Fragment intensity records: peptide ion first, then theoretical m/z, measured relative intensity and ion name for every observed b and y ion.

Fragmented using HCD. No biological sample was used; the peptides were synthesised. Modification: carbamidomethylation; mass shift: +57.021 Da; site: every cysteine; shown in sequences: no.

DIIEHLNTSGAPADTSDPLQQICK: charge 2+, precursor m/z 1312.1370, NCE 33
<147.113, 6.4> y1
<229.118, 13.3> b2
<307.143, 44.9> y2
<420.228, 16.8> y3
<548.286, 15.9> y4
<608.304, 56.0> b5
<676.345, 15.0> y5
<721.388, 49.8> b6
<835.431, 12.9> b7
<886.482, 100.0> y7
<936.479, 10.2> b8
<1023.511, 8.5> b9
<1080.532, 12.3> b10
<1151.569, 52.9> b11
<1189.588, 12.7> y10
<1304.615, 8.0> y11
<1472.705, 21.9> y13
<1600.764, 11.9> y15
<1737.793, 17.5> b17

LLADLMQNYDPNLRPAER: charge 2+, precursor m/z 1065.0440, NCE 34
<175.119, 7.9> y1
<227.175, 37.6> b2
<298.213, 4.4> b3
<413.239, 19.1> b4
<526.324, 3.5> b5
<802.386, 4.6> y13^2+
<1274.609, 4.1> b11
<1344.666, 7.1> y11
<1603.765, 100.0> y13

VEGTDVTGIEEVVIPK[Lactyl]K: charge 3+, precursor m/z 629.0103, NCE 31
<147.113, 17.9> y1
<229.118, 51.4> b2
<286.140, 4.1> b3
<347.229, 6.9> y2
<444.282, 100.0> y3
<502.214, 9.1> b5
<507.298, 0.4> y8^2+
<557.366, 15.5> y4
<592.350, 0.5> y10^2+
<601.283, 13.2> b6
<642.874, 1.0> y11^2+
<656.434, 27.4> y5
<692.408, 0.4> y12^2+
<702.330, 2.4> b7
<755.503, 9.3> y6
<759.352, 2.6> b8
<800.446, 4.5> y14^2+
<872.436, 6.4> b9
<884.545, 6.5> y7
<1001.479, 12.3> b10
<1013.588, 3.8> y8
<1130.521, 9.5> b11
<1229.590, 0.9> b12

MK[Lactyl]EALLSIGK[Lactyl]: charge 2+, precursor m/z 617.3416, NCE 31
<219.134, 40.4> y1
<276.155, 100.0> y2
<323.167, 0.9> b5^2+
<332.164, 10.7> b2
<379.709, 0.4> b6^2+
<389.239, 11.7> y3
<423.225, 2.9> b7^2+
<461.206, 8.3> b3
<476.271, 5.9> y4
<508.278, 1.1> b9^2+
<532.244, 13.3> b4
<645.328, 11.1> b5
<702.440, 0.3> y6
<758.412, 6.2> b6
<773.477, 0.5> y7
<845.444, 3.8> b7
<902.519, 0.1> y8
<958.528, 0.8> b8
<1015.549, 0.4> b9

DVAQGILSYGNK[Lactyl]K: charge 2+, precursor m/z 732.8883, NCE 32
<147.113, 25.4> y1
<215.103, 93.0> b2
<286.140, 38.4> b3
<347.229, 34.9> y2
<414.198, 4.3> b4
<461.272, 16.3> y3
<471.220, 25.0> b5
<518.293, 36.7> y4
<584.304, 8.1> b6
<590.322, 8.0> y10^2+
<681.357, 34.1> y5
<697.388, 5.8> b7
<768.389, 72.4> y6
<881.473, 100.0> y7
<947.483, 0.8> b9
<994.557, 18.9> y8
<1004.505, 2.6> b10
<1051.578, 70.4> y9
<1118.548, 0.9> b11
<1179.637, 6.9> y10
<1250.674, 12.7> y11

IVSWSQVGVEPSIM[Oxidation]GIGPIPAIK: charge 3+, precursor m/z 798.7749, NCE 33
<147.113, 6.7> y1
<213.160, 10.9> b2
<260.197, 7.0> y2
<271.189, 0.7> y5^2+
<300.192, 5.2> b3
<319.715, 2.6> y6^2+
<331.234, 2.7> y3
<348.226, 0.9> y7^2+
<404.768, 0.8> y8^2+
<428.287, 100.0> y4
<486.271, 1.1> b4
<541.371, 1.8> y5
<573.303, 1.0> b5
<638.424, 35.3> y6
<695.445, 74.7> y7
<701.362, 9.5> b6
<800.430, 13.5> b7
<808.529, 15.5> y8
<857.452, 9.1> b8
<865.551, 60.9> y9
<956.520, 11.9> b9
<1085.563, 17.1> b10
<1269.647, 4.6> b12
<1382.731, 2.0> b13